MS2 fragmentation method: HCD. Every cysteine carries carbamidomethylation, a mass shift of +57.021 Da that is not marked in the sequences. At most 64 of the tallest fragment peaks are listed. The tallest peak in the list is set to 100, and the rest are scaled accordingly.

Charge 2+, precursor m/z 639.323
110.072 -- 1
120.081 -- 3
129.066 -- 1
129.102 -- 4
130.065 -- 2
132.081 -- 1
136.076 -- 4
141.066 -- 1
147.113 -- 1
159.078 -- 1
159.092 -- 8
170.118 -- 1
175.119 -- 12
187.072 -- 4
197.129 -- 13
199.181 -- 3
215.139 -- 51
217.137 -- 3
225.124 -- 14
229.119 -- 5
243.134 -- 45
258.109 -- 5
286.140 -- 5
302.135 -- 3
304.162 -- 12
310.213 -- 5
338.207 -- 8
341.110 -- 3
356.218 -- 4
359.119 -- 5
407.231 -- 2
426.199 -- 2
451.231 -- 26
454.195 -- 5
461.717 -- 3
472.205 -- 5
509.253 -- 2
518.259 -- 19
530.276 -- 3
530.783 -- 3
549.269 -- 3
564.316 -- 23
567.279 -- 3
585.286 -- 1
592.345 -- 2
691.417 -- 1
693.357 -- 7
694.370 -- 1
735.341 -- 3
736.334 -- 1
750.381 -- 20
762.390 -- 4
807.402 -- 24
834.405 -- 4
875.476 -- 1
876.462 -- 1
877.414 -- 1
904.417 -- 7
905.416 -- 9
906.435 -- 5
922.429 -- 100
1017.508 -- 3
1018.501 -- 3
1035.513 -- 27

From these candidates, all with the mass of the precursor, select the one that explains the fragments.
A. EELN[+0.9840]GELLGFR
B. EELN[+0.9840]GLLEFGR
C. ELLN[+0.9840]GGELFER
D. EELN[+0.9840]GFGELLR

C, sequence ELLN[+0.9840]GGELFER. Matched b and y ions stand at 1 for A, 1 for B, 14 for C and 1 for D.

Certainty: almost certain, 99%
Peak annotations: F immonium at 120.081; internal-GE-28 at 159.078; y1 at 175.119; internal-GE at 187.072; a2 at 215.139; b2-18 at 225.124; internal-LN[+0.9840] at 229.119; b2 at 243.134; internal-LN[+0.9840]G at 286.140; y2 at 304.162; b3-18 at 338.207; b3 at 356.218; internal-N[+0.9840]GGE at 359.119; y3 at 451.231; y8^2 at 461.717; y9-18^2 at 509.253; y9^2 at 518.259; y4 at 564.316; b6-18 at 567.279; b6 at 585.286; y5 at 693.357; y6 at 750.381; y7 at 807.402; y8-18 at 904.417; y8 at 922.429; y9-18 at 1017.508; y9 at 1035.513